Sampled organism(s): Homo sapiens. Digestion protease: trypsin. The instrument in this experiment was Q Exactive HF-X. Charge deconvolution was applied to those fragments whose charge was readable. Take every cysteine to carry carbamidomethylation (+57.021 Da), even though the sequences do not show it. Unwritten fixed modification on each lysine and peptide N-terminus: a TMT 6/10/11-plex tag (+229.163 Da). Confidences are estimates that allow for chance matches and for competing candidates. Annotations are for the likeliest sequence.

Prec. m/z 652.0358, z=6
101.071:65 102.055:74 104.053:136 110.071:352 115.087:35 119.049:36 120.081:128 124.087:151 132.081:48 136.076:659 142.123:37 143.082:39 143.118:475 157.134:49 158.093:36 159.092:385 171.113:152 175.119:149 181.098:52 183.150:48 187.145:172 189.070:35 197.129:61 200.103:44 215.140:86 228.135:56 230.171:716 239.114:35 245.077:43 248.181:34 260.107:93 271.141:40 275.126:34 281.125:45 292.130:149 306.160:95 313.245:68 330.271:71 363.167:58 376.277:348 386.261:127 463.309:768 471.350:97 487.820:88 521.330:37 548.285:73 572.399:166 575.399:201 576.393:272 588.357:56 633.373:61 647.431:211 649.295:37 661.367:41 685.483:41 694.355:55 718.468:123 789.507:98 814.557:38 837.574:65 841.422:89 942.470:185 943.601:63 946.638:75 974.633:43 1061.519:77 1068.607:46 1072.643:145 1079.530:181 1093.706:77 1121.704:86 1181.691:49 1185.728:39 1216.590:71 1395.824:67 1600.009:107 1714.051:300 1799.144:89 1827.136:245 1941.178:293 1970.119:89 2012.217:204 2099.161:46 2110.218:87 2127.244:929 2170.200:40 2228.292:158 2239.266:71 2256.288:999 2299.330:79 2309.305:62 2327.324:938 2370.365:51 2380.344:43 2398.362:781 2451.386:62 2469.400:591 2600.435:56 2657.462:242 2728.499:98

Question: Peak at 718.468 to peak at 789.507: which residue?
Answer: Here the gap is 71.039, a match for alanine (A) with its residue mass of 71.037.

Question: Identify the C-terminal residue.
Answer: It is lysine (K).

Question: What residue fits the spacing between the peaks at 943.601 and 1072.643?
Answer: The spacing of 129.042 matches glutamate (E), whose residue mass is 129.043.

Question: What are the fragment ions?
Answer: [(101.071, "Imm-Q"), (102.055, "Imm-E"), (104.053, "Imm-M"), (115.087, "int. AA-CO"), (136.076, "Imm-Y"), (143.082, "int. AA"), (143.118, "int. LG-CO"), (171.113, "int. LG"), (189.070, "int. MG"), (200.103, "int. QA"), (228.135, "int. NI"), (230.171, "tag ion"), (245.077, "int. DE"), (260.107, "int. AMG"), (271.141, "int. QAA"), (292.130, "int. YQ"), (363.167, "int. YQA"), (376.277, "y1+"), (463.309, "y2+"), (576.393, "y3+"), (647.431, "y4+"), (718.468, "y5+"), (789.507, "y6+"), (814.557, "b4+"), (943.601, "b5+"), (1072.643, "b6+"), (1185.728, "b7+"), (1600.009, "b9+"), (1714.051, "b10+"), (1799.144, "a11+"), (1827.136, "b11+"), (1941.178, "b12+"), (2012.217, "b13+"), (2110.218, "b14-NH3+"), (2127.244, "b14+"), (2228.292, "a15+"), (2239.266, "b15-NH3+"), (2256.288, "b15+"), (2299.330, "a16+"), (2309.305, "b16-H2O+"), (2327.324, "b16+"), (2370.365, "a17+"), (2380.344, "b17-H2O+"), (2398.362, "b17+"), (2451.386, "b18-H2O+"), (2469.400, "b18+"), (2600.435, "b19+"), (2657.462, "b20+"), (2728.499, "b21+")]

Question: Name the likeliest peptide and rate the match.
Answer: AVGKEELGKNINADEAAAMGAVYQAAALSK
Chance of being right: 99%

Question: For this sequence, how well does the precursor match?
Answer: With a calculated m/z of 652.0355, the error comes to +0.4 ppm.

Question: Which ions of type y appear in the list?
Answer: y1, y2, y3, y4, y5 and y6.

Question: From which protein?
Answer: Hypoxia up-regulated protein 1 (HYOU1, Q9Y4L1), residues 399 to 428.

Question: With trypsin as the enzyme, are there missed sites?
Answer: 2 skipped, after K4 and K9.